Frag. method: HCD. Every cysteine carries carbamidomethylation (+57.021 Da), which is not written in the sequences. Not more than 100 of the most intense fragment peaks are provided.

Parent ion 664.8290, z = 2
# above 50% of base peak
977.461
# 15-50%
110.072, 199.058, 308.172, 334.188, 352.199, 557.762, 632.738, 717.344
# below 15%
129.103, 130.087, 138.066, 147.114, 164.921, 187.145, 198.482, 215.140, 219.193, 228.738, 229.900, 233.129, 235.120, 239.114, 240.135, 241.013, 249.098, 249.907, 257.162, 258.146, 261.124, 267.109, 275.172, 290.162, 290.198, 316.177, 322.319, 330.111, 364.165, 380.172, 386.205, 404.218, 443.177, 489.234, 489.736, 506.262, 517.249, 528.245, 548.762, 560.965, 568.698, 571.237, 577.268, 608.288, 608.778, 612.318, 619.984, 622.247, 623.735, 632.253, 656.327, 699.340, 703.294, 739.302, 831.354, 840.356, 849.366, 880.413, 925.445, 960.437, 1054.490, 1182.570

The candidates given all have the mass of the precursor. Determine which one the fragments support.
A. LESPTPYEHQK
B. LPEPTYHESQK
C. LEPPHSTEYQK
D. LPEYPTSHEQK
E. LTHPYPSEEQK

Choice E (LTHPYPSEEQK). Number of matched b and y ions: 4 for A, 4 for B, 4 for C, 6 for D and 14 for E.

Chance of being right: 99%
What each peak is:
ion	m/z
Imm-H	110.072
y1-H2O	129.103
y1-NH3	130.087
y1	147.114
a2	187.145
b2	215.140
internal-PY-CO	233.129
internal-HP	235.120
internal-TH	239.114
y2-H2O	257.162
y2-NH3	258.146
internal-PY	261.124
y2	275.172
b3-H2O	334.188
b3	352.199
y3-H2O	386.205
y3	404.218
internal-PSEE	443.177
y8^2+	489.234
y8^2+ isotope	489.736
y9-H2O^2+	548.762
y9^2+	557.762
internal-PSEEQ	571.237
y10^2+	608.288
b5	612.318
y6-H2O	699.340
internal-PYPSEE	703.294
y6	717.344
y7	880.413
b8	925.445
y8-NH3	960.437
y8	977.461
b9	1054.490